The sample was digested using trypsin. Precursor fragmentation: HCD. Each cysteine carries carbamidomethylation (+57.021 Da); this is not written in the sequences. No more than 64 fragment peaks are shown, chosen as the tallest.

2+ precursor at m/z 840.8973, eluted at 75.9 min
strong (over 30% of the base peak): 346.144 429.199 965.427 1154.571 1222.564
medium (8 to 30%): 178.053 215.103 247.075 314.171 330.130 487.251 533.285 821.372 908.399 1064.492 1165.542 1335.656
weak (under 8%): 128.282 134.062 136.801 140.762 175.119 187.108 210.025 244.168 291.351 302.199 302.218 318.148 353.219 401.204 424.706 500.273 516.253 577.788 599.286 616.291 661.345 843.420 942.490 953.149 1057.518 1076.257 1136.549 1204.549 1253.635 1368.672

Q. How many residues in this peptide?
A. Residue count: 16.

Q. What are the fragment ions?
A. 175.119 [y1] | 187.108 [int. DV-CO] | 215.103 [int. DV] | 247.075 [b2] | 318.148 [a3] | 346.144 [b3] | 516.253 [b5] | 533.285 [y4] | 599.286 [b6-H2O] | 661.345 [y6] | 821.372 [y7] | 908.399 [y8] | 965.427 [y9] | 1064.492 [y10] | 1165.542 [y11] | 1204.549 [y12-H2O] | 1222.564 [y12] | 1335.656 [y13]

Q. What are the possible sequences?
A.
1. MDVLGTVGSCGAPNFR - very strong, 99%

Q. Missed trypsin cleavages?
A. No, none.

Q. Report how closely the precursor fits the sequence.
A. The m/z calculates to 840.8953, so the error is +2.4 ppm.